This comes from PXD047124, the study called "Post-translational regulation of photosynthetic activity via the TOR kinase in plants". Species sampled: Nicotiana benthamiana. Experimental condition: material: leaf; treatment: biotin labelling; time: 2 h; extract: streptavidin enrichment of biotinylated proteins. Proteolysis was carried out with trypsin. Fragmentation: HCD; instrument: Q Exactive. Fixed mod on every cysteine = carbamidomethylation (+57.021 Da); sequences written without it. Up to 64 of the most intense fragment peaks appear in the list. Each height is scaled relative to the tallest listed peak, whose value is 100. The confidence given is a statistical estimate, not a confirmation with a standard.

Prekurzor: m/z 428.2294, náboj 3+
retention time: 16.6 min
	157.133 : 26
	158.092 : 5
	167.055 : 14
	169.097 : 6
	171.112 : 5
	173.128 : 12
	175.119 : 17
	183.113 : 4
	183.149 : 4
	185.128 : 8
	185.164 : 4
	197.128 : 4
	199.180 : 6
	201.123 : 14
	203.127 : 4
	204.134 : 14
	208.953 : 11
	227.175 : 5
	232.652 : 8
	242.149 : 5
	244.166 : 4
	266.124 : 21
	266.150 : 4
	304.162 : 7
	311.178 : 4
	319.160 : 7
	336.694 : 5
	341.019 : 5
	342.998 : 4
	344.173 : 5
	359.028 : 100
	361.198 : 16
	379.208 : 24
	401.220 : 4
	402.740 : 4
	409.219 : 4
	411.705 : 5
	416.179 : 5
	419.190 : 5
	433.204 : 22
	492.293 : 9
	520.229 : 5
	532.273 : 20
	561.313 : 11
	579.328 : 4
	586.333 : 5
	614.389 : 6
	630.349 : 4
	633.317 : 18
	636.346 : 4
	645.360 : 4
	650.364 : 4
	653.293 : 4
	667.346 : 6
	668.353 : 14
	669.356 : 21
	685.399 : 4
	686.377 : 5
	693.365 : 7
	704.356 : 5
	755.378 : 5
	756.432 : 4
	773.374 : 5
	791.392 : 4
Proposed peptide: HQLISATVNDGK 0.98
Molecular formula: C54H91N17O19
Precursor neutral mass: 1281.666 Da
Order not shown by the fragments: H1-Q2, G11-K12
Fragment assignments:
- y2, 204.134
- b2, 266.124
- y3, 319.160
- b3-H2O, 361.198
- b3, 379.208
- y4-NH3, 416.179
- y4, 433.204
- b4, 492.293
- y5, 532.273
- b5-H2O, 561.313
- b5, 579.328
- y6, 633.317
- b6, 650.364
- y7, 704.356
- y8-H2O, 773.374
- y8, 791.392